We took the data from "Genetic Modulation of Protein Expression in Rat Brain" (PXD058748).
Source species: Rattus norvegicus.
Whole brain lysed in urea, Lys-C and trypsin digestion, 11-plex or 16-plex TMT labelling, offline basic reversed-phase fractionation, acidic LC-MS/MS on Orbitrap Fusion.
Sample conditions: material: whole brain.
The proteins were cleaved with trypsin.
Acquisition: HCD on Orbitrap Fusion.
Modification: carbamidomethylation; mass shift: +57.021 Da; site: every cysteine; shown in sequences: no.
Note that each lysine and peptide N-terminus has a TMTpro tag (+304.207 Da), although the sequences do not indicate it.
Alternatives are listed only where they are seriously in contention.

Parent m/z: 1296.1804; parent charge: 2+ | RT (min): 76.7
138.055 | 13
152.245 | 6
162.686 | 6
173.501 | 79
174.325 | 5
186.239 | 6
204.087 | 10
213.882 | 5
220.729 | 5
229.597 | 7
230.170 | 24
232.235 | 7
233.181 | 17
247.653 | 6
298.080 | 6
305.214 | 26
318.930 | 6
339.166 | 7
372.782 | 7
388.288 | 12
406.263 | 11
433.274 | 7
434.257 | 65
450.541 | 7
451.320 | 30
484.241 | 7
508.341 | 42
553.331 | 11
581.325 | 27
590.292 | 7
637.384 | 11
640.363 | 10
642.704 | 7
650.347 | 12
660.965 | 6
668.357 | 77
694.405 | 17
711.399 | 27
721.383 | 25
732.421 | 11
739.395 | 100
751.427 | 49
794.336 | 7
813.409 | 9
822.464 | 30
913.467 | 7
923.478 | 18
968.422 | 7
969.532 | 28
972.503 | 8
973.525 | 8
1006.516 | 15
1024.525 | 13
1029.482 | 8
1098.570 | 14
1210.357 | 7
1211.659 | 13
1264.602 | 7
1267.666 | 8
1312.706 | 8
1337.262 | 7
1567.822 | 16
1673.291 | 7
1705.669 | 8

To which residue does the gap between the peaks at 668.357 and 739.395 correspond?
A difference of 71.038 is observed; it matches alanine (A), residue mass 71.037.

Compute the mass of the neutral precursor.
M = (m/z − 1.00728) × 2 = 2590.346 Da.

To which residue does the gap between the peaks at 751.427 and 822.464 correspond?
The difference is 71.037, which corresponds to alanine (A), residue mass 71.037.

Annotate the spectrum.
y1 +K 451.320 | y2 +G 508.341 | y3 +E 637.384 | y4 +G 694.405 | y5 +G 751.427 | y6 +A 822.464 | y7 +F 969.532 | y8 +E 1098.570 | y9 +L 1211.659 | y10 +T 1312.706 | y13 +PTG 1567.822 | b1 +E 434.257 | b2 +F 581.325 | b3 +S 668.357 | b4 +A 739.395 | b6 +PS 923.478 | b7 +T 1024.525 | b3-18 650.347 | b4-18 721.383 | b7-18 1006.516 | a1 406.263 | a2 553.331 | a3 640.363 | a4 711.399 | int PSTPT 484.241 | tag ion 305.214

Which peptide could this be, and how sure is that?
  EFSAPSTPTGTLEFAGGEGK - high, 99%